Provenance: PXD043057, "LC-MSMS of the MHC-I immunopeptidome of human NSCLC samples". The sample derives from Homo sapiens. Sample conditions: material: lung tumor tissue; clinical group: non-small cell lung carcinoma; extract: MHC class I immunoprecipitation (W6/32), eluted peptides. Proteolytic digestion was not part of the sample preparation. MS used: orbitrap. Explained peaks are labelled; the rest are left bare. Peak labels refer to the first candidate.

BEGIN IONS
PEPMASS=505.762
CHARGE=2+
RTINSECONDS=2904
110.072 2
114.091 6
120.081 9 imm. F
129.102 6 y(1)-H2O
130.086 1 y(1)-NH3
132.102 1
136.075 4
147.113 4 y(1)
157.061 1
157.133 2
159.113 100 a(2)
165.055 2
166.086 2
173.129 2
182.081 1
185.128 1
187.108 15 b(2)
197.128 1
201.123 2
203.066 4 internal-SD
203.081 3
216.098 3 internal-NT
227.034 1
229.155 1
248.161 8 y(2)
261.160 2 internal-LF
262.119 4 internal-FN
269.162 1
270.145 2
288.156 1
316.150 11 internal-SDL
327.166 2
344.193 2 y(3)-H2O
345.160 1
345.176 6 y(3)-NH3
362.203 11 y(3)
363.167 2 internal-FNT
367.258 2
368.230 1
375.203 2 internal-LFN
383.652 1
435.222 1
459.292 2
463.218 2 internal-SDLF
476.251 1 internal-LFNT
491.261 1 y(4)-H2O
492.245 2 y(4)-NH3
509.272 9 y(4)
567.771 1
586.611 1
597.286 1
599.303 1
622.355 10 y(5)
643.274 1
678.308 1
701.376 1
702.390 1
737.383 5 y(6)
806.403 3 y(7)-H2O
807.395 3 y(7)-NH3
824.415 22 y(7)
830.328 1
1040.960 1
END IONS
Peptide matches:
1) SVSDLFNTK (prob. 0.99)
Modified residues: none; Calculated mass: 1009.5080 Da; Bond coverage: 7 of 8; Taxon: Homo sapiens; Neutral mass: 1009.509 Da; Order taken from the database: S1-V2